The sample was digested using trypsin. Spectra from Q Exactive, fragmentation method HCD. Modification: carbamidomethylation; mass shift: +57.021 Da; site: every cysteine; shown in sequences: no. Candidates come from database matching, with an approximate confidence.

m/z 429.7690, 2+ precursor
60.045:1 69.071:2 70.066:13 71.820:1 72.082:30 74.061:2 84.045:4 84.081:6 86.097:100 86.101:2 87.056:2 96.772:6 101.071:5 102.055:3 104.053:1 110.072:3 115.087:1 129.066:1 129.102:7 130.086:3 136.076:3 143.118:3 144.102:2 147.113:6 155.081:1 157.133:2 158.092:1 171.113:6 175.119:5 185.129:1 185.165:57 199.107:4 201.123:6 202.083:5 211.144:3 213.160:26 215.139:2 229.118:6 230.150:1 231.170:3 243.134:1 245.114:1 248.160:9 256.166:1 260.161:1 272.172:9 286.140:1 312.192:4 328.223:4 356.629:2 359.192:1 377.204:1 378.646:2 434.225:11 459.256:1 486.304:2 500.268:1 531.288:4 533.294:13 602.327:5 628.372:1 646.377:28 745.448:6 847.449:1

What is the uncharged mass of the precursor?
First m/z − 1.00728, then × 2: 857.523 Da.

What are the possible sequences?
* IVIVGETK	0.99

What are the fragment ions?
72.08: immonium V
74.06: immonium T
84.05: immonium E-H2O
84.08: immonium K-NH3
86.10: immonium L/I
102.06: immonium E
129.10: y1-H2O
130.09: y1-NH3
147.11: y1
185.17: a2
213.16: b2
230.15: y2-H2O
248.16: y2
286.14: int. VGE
359.19: y3-H2O
377.20: y3
434.23: y4
533.29: y5
628.37: y6-H2O
646.38: y6
745.45: y7

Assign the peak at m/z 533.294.
m/z 533.294 is labelled y5, which refers to the last 5 residues (VGETK), charge 1+.

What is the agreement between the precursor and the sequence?
+1.4 ppm, based on a calculated m/z of 429.7684.

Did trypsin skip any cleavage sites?
Missed cleavages: none.

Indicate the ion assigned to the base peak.
m/z 86.097 is assigned as immonium L/I, that is, the immonium ion of leucine or isoleucine.